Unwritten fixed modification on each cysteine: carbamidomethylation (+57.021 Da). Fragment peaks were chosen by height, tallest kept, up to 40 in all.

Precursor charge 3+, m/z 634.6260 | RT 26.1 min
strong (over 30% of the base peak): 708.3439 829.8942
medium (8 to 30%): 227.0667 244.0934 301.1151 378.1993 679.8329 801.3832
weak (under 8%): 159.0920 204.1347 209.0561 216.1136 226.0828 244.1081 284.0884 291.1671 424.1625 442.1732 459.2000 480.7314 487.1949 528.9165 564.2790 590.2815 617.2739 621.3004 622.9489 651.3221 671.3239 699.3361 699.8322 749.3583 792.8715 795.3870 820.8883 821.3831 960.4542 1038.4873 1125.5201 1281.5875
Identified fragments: 159.0920: immonium W | 204.1347: y2 | 216.1136: internal GW-CO | 226.0828: b2-H2O | 227.0667: b2-NH3 | 244.0934: b2 | 244.1081: internal GW | 284.0884: b3-NH3 | 291.1671: y3 | 301.1151: b3 | 378.1993: y4 | 459.2000: a4 | 480.7314: y9++ | 487.1949: b4 | 564.2790: y5 | 621.3004: y6 | 651.3221: y12++ | 671.3239: y13-NH3++ | 679.8329: y13++ | 699.3361: y14-H2O++ | 699.8322: y14-NH3++ | 708.3439: y14++ | 749.3583: y7 | 792.8715: y15-NH3++ | 801.3832: y15++ | 820.8883: y16-H2O++ | 821.3831: y16-NH3++ | 829.8942: y16++ | 960.4542: y9
First choice: DQGWGGGRQPNQGWSSGK [99%]
Chemical formula: C80H116N28O27; Theoretical neutral mass: 1900.8565 Da; Precursor error: -0.2 ppm; Share of listed intensity explained: 92%; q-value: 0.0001; Precursor neutral mass: 1900.856 Da

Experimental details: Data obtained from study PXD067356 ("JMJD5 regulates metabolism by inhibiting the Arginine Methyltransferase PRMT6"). Organisms in this study: Homo sapiens and Mus musculus. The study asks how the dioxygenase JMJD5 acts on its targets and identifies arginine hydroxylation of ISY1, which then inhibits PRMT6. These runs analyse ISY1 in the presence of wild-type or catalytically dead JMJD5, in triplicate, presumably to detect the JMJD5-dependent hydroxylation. Experimental condition: genotype: JMJD5 wild type. Proteolysis: trypsin. Acquisition details: instrument Orbitrap Fusion Lumos, fragmentation HCD.